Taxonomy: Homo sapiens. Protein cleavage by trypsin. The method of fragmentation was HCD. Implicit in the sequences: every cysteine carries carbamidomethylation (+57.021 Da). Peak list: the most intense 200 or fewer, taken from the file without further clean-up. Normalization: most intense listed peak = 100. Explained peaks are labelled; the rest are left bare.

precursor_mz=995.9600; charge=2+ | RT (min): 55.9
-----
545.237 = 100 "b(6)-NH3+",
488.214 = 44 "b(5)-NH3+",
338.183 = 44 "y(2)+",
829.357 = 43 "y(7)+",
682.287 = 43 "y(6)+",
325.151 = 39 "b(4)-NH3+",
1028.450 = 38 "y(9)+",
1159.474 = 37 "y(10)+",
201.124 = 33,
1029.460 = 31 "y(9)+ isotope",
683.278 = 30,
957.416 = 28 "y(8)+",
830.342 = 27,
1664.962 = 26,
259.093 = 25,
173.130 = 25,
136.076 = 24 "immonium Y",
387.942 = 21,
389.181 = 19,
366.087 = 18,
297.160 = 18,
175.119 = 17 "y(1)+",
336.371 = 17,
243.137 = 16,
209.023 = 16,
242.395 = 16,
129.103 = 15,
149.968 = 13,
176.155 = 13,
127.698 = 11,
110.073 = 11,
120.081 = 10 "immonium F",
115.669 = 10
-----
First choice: QAAAYGLGVMAQFGGDDYR selected as M+1
Confidence: 85%
Other contenders: Q(deam)AAAYGLGVMAQFGGDDYR, probability 5%
A deamidated peptide is hard to tell from a heavier isotope of the unmodified one.
Modifications: none | Calculated monoisotopic mass: 1988.9051 Da | Taxon: Homo sapiens | Neutral mass: 1989.905 Da (M+1 peak) | Stretches of unproven order: Q1-V9, G14-D17